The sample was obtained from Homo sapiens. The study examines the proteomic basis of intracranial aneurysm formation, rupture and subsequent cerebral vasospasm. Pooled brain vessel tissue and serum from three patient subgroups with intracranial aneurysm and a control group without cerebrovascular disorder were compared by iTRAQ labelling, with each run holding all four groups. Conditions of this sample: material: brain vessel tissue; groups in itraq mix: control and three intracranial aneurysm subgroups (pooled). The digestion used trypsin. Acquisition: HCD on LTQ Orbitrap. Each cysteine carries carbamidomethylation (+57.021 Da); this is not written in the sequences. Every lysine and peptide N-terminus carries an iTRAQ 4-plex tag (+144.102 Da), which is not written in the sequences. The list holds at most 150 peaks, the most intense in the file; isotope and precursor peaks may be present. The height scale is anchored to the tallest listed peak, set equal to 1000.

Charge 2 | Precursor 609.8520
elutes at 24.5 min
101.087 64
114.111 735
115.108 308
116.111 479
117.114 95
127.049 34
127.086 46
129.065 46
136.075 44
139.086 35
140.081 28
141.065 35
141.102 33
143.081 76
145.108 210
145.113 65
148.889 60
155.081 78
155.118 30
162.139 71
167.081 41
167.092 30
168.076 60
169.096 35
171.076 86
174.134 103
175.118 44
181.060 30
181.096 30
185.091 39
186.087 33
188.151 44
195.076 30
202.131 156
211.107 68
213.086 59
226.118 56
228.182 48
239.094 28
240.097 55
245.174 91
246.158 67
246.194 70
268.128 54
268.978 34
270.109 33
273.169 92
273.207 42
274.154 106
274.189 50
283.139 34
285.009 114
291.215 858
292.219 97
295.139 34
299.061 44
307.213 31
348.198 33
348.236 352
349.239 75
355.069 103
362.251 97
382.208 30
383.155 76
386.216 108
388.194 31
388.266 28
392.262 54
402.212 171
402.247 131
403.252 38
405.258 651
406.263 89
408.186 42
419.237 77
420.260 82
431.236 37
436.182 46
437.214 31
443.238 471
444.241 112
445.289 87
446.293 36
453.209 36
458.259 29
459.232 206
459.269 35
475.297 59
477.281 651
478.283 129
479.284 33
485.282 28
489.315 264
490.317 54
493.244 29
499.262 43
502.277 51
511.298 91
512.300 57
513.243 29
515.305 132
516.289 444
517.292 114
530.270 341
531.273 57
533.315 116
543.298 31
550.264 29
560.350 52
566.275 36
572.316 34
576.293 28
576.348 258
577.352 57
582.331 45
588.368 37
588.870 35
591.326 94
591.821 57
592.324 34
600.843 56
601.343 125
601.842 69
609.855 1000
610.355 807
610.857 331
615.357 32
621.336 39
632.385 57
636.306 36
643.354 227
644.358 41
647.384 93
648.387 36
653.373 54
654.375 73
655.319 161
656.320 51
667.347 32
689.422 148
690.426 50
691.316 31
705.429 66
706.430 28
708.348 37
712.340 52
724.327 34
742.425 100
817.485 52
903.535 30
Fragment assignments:
- 609.855: precursor 2+
- 291.215: y1
- 610.355: precursor 2+ isotope
- 114.111: reporter ion
- 477.281: y3
- 116.111: reporter ion
- 530.270: b3
- 610.857: precursor 2+ 2nd isotope
- 115.108: reporter ion
- 576.348: y4
- 643.354: b4
- 145.108: cleaved tag
- 402.212: b2
- 689.422: y5
- 402.247: y2-H2O
- 478.283: y3 isotope
- 601.343: precursor-NH3 2+
- 274.154: b1
- 742.425: b5
- 292.219: y1 isotope
- 117.114: reporter ion
- 420.260: y2
- 601.842: precursor-NH3 2+ isotope
- 246.158: a1
- 531.273: b3 isotope
- 577.352: y4 isotope
- 600.843: precursor-H2O 2+
- 817.485: y6
- 502.277: a3
- 690.426: y5 isotope
- 274.189: y1-NH3
- 273.207: y1-H2O
- 644.358: b4 isotope
- 403.252: y2-H2O isotope
- 459.269: y3-H2O
- 479.284: y3 2nd isotope
- 615.357: a4
- 513.243: b3-NH3
ID: EQQLVGEK (secure, 99%)
Modified residues: only the fixed ones
Elemental formula: C47[13C]6H91N13[15N]2O17
Monoisotopic mass: 1217.6859 Da
Intensity explained: 50%
Source protein: Dystroglycan 1 (DAG1, Q14118)
Protein's organism: Homo sapiens
Observed mass: 1217.689 Da
Order not fixed by the main ion series: none